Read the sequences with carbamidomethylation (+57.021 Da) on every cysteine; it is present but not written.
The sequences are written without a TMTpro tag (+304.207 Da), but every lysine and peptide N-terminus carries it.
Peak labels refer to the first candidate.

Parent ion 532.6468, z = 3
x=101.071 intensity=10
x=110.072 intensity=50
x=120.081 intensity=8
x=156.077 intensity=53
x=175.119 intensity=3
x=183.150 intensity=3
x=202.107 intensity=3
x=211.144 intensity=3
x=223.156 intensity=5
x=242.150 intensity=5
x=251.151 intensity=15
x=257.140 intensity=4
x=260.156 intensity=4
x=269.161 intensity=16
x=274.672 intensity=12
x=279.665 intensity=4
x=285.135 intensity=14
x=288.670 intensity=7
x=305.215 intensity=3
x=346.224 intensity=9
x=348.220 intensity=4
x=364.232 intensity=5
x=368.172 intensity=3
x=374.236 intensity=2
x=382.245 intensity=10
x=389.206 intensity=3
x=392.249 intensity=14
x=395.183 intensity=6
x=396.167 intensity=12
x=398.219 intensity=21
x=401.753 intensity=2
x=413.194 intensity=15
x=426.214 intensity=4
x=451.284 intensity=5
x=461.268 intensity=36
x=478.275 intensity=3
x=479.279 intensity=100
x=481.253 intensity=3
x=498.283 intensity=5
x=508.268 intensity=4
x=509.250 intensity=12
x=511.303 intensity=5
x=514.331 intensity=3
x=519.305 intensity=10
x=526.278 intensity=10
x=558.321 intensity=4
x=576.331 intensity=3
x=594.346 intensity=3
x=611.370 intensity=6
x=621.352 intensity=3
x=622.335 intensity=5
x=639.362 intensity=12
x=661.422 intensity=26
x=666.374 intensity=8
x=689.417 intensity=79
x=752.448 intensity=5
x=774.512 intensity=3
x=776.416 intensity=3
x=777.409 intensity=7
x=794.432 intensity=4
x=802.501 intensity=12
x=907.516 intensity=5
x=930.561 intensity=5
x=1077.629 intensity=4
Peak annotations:
mz,ion
156.077,y1+
269.161,y2+
382.245,y3+
519.305,y4+
260.156,y4++
666.374,y5+
794.432,y6+
907.516,y7+
392.249,b1+
479.279,b2+
576.331,b3+
689.417,b4+
802.501,b5+
930.561,b6+
1077.629,b7+
251.151,y2-H2O+
364.232,y3-H2O+
777.409,y6-NH3+
389.206,y6-NH3++
461.268,b2-H2O+
558.321,b3-H2O+
451.284,a2+
661.422,a4+
183.150,int. PL-CO
211.144,int. PL
242.150,int. IQ
257.140,int. FH-CO
285.135,int. FH
398.219,int. FHL
413.194,int. QFH
511.303,int. FHLL
526.278,int. IQFH
101.071,Imm-Q
110.072,Imm-H
120.081,Imm-F
305.215,whole tag
Top hit: SSPLIQFHLLH [0.99]
Monoisotopic mass: 1594.9156 Da
Bond coverage: 10 of 10
Protein match: AP-2 complex subunit alpha-2 (AP2A2, O94973)
Taxon: Homo sapiens
Observed mass: 1594.919 Da

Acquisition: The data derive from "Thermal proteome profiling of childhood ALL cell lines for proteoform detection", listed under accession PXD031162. Sample from Homo sapiens. Conditions of this sample: material: cells; health: childhood B cell precursor acute lymphoblastic leukemia; extract: soluble protein after heat treatment; fraction: 55. Protein digestion was performed with trypsin. Measured on Q Exactive HF (HCD).